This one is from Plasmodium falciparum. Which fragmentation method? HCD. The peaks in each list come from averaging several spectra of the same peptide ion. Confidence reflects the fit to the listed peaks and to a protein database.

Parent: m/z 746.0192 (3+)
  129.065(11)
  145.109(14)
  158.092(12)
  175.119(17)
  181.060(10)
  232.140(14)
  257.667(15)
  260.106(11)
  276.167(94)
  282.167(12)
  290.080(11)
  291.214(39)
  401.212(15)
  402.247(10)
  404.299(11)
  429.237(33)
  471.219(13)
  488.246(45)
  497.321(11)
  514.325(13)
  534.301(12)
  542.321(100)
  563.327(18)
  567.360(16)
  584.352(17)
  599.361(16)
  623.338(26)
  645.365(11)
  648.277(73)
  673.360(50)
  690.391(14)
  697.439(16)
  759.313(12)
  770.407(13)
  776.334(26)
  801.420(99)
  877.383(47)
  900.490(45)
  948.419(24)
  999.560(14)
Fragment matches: 175.12: y1 +R; 276.17: y2 +T; 488.25: y4 +PD; 648.28: y5 +C[Carbamidomethyl]; 776.33: y6 +Q; 877.38: y7 +T; 948.42: y8 +A; 282.17: b1 +[iTRAQ4plex]-H; 429.24: b2 +F; 542.32: b3 +I; 673.36: b4 +M; 801.42: b5 +Q; 401.21: b5^2; 900.49: b6 +V; 999.56: b7 +V; 158.09: y1-NH3; 471.22: y4-NH3; 759.31: y6-NH3; 514.33: a3; 645.37: a4; 260.11: int(MQ); 290.08: int(C[Carbamidomethyl]E); 145.11: whole tag
Ranked matches:
  [iTRAQ4plex]-HFIMQVVC[Carbamidomethyl]EATQC[Carbamidomethyl]PDTR, 0.99
Modifications: an iTRAQ 4-plex tag on the N-terminus, carbamidomethylation on C8 and carbamidomethylation on C13
Elemental formula: C91[13C]3H150N27[15N]O29S3
Explained intensity: 75%
Residues the ladder does not order: C8-E9, P14-D15